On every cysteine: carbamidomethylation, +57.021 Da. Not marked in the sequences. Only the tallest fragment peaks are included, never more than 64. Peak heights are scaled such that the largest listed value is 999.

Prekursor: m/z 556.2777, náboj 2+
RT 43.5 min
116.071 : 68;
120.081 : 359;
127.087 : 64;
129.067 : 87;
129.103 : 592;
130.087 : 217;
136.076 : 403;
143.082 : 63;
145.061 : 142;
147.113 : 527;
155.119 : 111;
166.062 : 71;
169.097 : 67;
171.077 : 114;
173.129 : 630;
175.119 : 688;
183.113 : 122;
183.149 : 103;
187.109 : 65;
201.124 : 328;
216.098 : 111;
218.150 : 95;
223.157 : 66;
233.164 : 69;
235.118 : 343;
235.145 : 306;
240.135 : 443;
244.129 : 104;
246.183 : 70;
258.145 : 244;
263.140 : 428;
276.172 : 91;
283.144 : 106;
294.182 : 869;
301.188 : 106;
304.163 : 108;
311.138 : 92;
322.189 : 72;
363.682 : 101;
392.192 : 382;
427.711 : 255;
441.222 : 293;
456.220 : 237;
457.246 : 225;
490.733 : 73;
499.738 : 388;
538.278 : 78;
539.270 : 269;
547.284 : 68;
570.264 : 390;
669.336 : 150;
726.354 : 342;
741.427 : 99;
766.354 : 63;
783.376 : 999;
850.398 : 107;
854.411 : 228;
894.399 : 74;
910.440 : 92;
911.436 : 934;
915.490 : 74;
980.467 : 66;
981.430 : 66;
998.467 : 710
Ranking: {"LSGAGGVEHER": "very high, 99%"}
Modified residues: none; Formula: C45H74N16O17; Theoretical neutral mass: 1110.5418 Da; Bonds covered: 10 of 10; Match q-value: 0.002; Species: Bombyx mori; Order taken from the database: none
Fragment matches: y1+ 175.12 | y2+ 304.16 | y3+ 441.22 | y4+ 570.26 | y5+ 669.34 | y6+ 726.35 | y6++ 363.68 | y7+ 783.38 | y7++ 392.19 | y8+ 854.41 | y8++ 427.71 | y9+ 911.44 | y9++ 456.22 | y10+ 998.47 | y10++ 499.74 | b2+ 201.12 | b3+ 258.15 | y7-NH3+ 766.35 | y10-H2O++ 490.73 | b2-H2O+ 183.11 | b3-H2O+ 240.14 | a2+ 173.13 | internal GA 129.07 | internal SG 145.06 | internal SGA 216.10

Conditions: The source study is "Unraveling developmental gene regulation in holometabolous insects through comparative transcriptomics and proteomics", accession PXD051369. Organism(s): Bombyx mori. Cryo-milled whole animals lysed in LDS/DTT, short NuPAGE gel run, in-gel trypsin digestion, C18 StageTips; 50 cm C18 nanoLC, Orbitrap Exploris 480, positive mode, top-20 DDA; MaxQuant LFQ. Recorded for this sample: material: whole animal; time: pupa, day 3 post-pupation; stage: pupa. Peptides were generated by digestion with trypsin. Data were collected with HCD fragmentation on Orbitrap Exploris 480.